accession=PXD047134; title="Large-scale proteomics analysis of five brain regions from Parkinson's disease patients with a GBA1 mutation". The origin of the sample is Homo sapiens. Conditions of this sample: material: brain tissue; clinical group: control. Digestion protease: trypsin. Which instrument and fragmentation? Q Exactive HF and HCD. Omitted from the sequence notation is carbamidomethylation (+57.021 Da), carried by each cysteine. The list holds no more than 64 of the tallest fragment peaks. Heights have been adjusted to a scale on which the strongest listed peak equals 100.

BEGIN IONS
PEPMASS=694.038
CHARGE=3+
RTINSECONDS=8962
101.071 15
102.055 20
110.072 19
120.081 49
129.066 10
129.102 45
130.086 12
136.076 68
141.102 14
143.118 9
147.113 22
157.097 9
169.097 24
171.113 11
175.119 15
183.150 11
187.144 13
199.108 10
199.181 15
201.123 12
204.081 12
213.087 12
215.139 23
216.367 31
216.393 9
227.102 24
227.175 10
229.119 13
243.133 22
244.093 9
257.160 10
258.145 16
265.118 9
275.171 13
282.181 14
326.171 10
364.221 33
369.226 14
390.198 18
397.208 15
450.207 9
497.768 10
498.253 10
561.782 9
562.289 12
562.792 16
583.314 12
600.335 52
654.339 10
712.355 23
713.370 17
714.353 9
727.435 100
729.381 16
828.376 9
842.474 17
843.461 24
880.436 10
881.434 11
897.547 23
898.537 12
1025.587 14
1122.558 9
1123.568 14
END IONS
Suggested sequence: GVPESLASGEGAGAGLPALDLAK
Confidence: strong
Chemical formula: C90H150N24O32
Calculated monoisotopic mass: 2079.0848 Da
Explained intensity: 32%
Protein's organism: Homo sapiens
Peak labels: 727.44: y7, 129.10: a2, 364.22: y7++, 897.55: y9, 147.11: y1, 102.06: E immonium, 397.21: int PALD, 1025.59: y11, 282.18: int LPA, 201.12: y2-NH3, 130.09: y1-NH3, 583.31: b6, 654.34: b7, 326.17: int VPE, 498.25: int PESLA, 244.09: int GEG, 157.10: b2